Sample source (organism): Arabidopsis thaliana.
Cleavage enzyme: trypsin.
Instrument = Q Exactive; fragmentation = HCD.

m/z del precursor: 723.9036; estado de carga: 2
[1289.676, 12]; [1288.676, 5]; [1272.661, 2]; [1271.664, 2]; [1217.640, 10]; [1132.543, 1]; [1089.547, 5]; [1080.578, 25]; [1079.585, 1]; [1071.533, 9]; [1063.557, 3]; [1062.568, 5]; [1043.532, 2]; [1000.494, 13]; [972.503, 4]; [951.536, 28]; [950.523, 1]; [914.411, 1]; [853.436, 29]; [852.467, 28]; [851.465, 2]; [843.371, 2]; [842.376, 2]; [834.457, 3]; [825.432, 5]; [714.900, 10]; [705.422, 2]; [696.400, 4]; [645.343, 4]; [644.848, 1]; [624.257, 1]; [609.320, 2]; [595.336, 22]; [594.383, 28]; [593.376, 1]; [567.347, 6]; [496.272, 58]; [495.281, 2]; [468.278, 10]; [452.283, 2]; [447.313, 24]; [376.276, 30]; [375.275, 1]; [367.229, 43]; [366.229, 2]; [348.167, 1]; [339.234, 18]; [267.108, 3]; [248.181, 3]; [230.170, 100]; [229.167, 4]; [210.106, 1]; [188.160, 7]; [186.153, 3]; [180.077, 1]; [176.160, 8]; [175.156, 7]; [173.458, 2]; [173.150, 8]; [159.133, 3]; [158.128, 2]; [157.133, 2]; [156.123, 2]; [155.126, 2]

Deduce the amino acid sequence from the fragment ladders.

The precursor ion (m/z 723.9036, charge 2+) has a neutral mass of 1445.793 Da.

Stepping through the y ions from the C-terminus, beginning from water plus a proton (19.018):
y1 376.276: +357.258 = K(+229.16)
y2 447.313: +71.037 = A
y3 594.383: +147.070 = F
y5 852.467: +258.084 = maybe E + E
y6 951.536: +99.069 = V
y7 1080.578: +129.042 = E
Between the last y ion and the whole peptide (MH+): 366.22 = H with the terminal +229.16

From a start of one proton (1.007), the b ions read from the N-terminal end:
b1 367.229: +366.222 = H with the terminal +229.16
b2 496.272: +129.043 = E
b3 595.336: +99.064 = V
b? 1000.494: +405.158 = a stretch that the mass alone does not identify
b? 1071.533: +71.039 = A
From the last b ion up to MH+ less water: 357.26 = K(+229.16)

These singly charged ions give only part of the sequence: [TMT6plex]-HEV{258.084}FAK[TMT6plex].

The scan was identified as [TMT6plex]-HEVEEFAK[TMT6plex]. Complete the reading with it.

258.084: EE, 258.085 by calculation
The peptide's calculated mass is 1445.792 Da.

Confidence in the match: 99%
Fragment assignments:
- whole tag, 230.17
- a1+, 339.23
- b1+, 367.23
- y1+, 376.28
- y2+, 447.31
- a2+, 468.28
- b2+, 496.27
- a3+, 567.35
- y3+, 594.38
- b3+, 595.34
- precursor-H2O++, 714.90
- y5-H2O+, 834.46
- y5+, 852.47
- y6+, 951.54
- a6+, 972.50
- b6+, 1000.49
- a7+, 1043.53
- y7-H2O+, 1062.57
- y7-NH3+, 1063.56
- b7+, 1071.53
- y7+, 1080.58